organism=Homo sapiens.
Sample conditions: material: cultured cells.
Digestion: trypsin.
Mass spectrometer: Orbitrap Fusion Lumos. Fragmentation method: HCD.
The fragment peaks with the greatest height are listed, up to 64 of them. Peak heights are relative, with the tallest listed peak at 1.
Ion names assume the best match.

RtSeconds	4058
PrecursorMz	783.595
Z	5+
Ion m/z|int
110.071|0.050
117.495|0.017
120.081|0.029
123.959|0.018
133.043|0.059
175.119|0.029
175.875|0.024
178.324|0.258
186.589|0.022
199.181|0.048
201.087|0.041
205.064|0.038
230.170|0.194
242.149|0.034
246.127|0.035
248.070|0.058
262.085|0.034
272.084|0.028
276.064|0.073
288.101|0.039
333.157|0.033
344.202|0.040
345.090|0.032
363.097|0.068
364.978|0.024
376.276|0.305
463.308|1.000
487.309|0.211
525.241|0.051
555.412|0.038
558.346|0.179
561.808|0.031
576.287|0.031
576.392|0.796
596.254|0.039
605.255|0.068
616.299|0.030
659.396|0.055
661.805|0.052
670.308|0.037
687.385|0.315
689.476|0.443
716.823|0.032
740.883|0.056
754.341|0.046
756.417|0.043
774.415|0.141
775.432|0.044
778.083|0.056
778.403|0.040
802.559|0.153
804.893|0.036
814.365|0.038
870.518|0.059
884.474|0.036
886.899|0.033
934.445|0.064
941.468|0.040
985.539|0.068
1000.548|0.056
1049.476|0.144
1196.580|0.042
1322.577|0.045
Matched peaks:
- immonium H, 110.071
- immonium F, 120.081
- immonium C(cam), 133.043
- EA internal, 201.087
- GM(ox) internal, 205.064
- tag ion, 230.170
- LQ internal, 242.149
- SC(cam) internal, 248.070
- GM(ox)G internal, 262.085
- C(cam)D internal, 276.064
- QGF internal, 333.157
- b4++, 344.202
- SC(cam)D internal, 363.097
- y1+, 376.276
- y2+, 463.308
- b2+, 487.309
- b7++, 525.241
- b3+, 558.346
- y3+, 576.392
- b8-H2O++, 596.254
- b8++, 605.255
- a4+, 659.396
- b9++, 661.805
- b4+, 687.385
- y4+, 689.476
- b10-H2O++, 716.823
- b11++, 754.341
- b5-H2O+, 756.417
- b5+, 774.415
- y5+, 802.559
- b6+, 934.445
- b7+, 1049.476
- b9+, 1322.577
Best candidate: K(tmt)EAESC(cam)DC(cam)LQGFQLTHSLGGGTGSGM(ox)GTLLISK(tmt) [possible]; or K(tmt)EAESC(cam)DC(cam)LQGFQLTHSLGGGTGSGM(ox)GTLLLSK(tmt) [unlikely]